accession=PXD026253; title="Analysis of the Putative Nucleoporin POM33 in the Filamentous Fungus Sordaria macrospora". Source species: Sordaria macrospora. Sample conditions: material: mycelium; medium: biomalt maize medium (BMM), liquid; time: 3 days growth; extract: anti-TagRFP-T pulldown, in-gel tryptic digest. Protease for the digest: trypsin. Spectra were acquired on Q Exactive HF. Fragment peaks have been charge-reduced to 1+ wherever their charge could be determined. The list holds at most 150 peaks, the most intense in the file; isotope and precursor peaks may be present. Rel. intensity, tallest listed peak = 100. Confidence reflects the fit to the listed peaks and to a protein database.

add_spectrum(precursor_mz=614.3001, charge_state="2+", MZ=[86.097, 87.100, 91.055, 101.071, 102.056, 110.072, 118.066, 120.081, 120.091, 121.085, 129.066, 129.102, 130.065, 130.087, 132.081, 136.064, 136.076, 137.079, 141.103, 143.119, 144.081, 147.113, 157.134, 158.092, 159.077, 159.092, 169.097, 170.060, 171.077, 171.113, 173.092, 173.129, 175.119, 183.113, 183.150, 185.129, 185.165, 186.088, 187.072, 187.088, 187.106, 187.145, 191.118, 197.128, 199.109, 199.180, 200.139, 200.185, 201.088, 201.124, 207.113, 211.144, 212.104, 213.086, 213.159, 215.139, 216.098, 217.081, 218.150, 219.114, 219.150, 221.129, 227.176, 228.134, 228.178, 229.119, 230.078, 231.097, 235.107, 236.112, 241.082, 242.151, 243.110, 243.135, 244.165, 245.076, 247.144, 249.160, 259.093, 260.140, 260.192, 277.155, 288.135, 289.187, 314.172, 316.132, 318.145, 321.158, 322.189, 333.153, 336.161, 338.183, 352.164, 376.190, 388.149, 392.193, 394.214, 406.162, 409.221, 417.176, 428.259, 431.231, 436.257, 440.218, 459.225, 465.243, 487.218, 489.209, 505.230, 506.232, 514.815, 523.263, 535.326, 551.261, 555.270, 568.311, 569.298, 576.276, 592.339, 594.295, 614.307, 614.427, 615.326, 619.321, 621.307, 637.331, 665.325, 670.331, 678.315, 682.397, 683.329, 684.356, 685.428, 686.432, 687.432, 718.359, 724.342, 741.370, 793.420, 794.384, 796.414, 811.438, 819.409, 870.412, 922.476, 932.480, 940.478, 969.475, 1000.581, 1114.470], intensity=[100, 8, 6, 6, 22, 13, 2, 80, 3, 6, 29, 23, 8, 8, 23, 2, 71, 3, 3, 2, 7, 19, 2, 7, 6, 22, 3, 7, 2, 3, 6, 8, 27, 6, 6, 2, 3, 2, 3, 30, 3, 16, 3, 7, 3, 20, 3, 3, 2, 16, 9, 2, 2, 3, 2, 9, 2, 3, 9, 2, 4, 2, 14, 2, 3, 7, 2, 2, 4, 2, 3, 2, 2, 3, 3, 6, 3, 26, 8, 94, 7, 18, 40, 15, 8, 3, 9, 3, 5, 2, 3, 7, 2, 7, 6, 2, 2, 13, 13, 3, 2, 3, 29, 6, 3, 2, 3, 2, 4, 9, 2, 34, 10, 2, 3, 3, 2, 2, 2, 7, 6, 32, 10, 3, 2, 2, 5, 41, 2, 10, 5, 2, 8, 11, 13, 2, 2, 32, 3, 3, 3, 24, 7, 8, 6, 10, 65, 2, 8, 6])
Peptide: TWEEFVFAAK (strong, 90%)
Modifications: none | Molecular formula: C60H82N12O16 | Calculated monoisotopic mass: 1226.5972 Da | Intensity explained: 36% | Bond coverage: 8 of 9 | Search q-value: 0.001 | Species: Sordaria macrospora | Neutral mass: 1226.586 Da
Matched peaks: 102.056 -> imm(E); 120.081 -> imm(F); 121.085 -> imm(F) isotope; 129.102 -> y1-H2O; 130.087 -> y1-NH3; 147.113 -> y1; 159.092 -> imm(W); 200.139 -> y2-H2O; 201.124 -> y2-NH3; 218.150 -> y2; 260.140 -> a2; 288.135 -> b2; 289.187 -> y3; 376.190 -> internal EFV; 388.149 -> internal EEF-H2O; 394.214 -> internal FVF; 406.162 -> internal EEF; 417.176 -> b3; 436.257 -> y4; 505.230 -> internal EEFV; 535.326 -> y5; 555.270 -> y9-NH3++; 614.307 -> prec++; 682.397 -> y6; 793.420 -> y7-H2O; 811.438 -> y7; 922.476 -> y8-H2O; 940.478 -> y8